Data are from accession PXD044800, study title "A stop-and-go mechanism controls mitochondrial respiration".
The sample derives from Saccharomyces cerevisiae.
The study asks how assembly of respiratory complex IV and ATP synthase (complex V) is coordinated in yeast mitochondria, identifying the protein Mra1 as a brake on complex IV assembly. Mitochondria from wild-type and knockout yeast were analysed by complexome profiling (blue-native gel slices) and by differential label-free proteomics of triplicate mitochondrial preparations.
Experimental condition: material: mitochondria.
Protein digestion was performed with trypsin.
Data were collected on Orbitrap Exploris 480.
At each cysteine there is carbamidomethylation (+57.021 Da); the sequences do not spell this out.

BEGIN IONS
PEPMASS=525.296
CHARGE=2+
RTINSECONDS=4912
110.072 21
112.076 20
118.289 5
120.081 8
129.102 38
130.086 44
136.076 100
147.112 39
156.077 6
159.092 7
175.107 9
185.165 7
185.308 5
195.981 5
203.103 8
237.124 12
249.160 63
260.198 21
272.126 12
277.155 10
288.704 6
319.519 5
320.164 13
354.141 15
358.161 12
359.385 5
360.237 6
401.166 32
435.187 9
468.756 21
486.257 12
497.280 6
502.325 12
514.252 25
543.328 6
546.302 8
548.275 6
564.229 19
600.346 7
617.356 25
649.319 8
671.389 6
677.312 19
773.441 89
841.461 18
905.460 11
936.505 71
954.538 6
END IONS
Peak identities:
| m/z | ion |
|---|---|
| 147.112 | y(1) |
| 260.198 | y(2) |
| 502.325 | y(4) |
| 617.356 | y(5) |
| 773.441 | y(6) |
| 936.505 | y(7) |
| 468.756 | y(7) 2+ |
| 277.155 | b(2) |
| 548.275 | b(4) |
| 677.312 | b(5) |
| 129.102 | y(1)-H2O |
| 130.086 | y(1)-NH3 |
| 249.160 | a(2) |
| 649.319 | a(5) |
| 272.126 | K(+27.99)D internal |
| 320.164 | YK(+27.99) internal |
| 358.161 | DEI internal |
| 401.166 | K(+27.99)DE internal |
| 435.187 | YK(+27.99)D internal |
| 514.252 | K(+27.99)DEI internal |
| 564.229 | YK(+27.99)DE internal |
| 136.076 | imm. Y |
Suggested sequence: LYK(+27.99)DEIIK
Reliability: 90%
Mods: formylation on K3
Chemical formula: C49H80N10O15
Bonds covered: 7 of 7
Observed mass: 1048.577 Da